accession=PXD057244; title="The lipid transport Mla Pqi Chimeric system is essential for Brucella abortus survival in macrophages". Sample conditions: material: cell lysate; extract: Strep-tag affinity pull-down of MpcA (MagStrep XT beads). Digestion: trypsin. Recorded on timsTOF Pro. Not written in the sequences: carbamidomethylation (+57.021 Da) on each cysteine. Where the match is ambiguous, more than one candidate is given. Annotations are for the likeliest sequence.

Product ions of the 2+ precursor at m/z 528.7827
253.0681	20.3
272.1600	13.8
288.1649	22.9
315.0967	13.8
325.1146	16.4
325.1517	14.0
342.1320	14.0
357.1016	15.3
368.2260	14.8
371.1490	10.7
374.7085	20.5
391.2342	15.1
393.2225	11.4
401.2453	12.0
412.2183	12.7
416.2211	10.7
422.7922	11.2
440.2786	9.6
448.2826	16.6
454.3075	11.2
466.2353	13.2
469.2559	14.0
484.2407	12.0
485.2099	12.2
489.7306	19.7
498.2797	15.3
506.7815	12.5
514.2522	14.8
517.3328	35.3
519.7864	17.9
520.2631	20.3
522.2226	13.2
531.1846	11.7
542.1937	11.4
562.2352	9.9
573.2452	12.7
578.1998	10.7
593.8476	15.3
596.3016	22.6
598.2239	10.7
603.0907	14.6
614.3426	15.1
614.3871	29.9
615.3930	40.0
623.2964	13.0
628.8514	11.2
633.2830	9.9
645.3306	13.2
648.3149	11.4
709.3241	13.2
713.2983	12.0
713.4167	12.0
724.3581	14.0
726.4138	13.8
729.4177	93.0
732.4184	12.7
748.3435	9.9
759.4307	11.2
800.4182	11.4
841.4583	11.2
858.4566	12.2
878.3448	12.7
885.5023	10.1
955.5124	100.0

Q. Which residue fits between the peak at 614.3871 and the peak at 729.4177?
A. Difference 115.0306, in line with aspartate (D) (residue mass 115.0269).

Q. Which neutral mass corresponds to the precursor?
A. Neutral mass: 1055.551 Da; formula: (m/z − 1.00728) × 2.

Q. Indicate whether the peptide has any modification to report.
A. No modification to report.

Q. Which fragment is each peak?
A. 517.3328 (y5), 614.3871 (y6 +P), 729.4177 (y7 +D), 858.4566 (y8 +E), 955.5124 (y9 +P), 724.3581 (b7), 469.2559 (y9-H2O 2+), 522.2226 (b5-H2O), 519.7864 (p-H2O 2+), 520.2631 (p-NH3 2+), 272.1600 (internal ALS), 342.1320 (internal PED)

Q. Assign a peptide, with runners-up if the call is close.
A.
#1 TPEDPALSVK (prob. 99%)